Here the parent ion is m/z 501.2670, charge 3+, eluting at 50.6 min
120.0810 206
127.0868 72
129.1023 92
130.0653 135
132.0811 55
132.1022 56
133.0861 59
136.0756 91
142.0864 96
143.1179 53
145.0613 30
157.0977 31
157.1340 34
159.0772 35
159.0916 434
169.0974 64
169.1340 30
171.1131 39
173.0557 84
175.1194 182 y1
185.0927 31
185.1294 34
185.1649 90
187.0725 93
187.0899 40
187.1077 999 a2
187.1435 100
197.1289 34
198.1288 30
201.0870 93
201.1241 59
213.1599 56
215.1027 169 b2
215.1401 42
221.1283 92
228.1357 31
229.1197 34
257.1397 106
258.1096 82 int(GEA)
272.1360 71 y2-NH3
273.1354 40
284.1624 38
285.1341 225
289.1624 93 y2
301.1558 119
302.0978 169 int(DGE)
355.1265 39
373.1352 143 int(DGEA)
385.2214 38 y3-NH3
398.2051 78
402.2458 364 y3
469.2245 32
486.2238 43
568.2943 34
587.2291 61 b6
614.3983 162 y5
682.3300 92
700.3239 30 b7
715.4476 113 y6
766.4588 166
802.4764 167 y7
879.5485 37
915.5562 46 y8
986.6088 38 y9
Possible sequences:
1) DVDGEALSTLVLNR (confidence 99%)
PTMs: none
Elemental formula: C63H108N18O24
Precursor error: +0.5 ppm
Explained intensity: 45%
Bond coverage: 9 of 13
Source protein: 60 kDa heat shock protein, mitochondrial (Hspd1, P63038)
Residues: 277-290
Species: Mus musculus
Observed mass: 1500.779 Da

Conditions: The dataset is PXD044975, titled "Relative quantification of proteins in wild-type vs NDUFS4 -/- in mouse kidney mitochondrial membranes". The sample under study is from Mus musculus. Sample conditions: material: kidney mitochondrial membranes; genotype: Ndufs4 knockout (-/-); health: Leigh syndrome model; time: age 4-5 weeks. Digestion was done with trypsin. The measurements used Q Exactive HF as the mass spectrometer and HCD for fragmentation.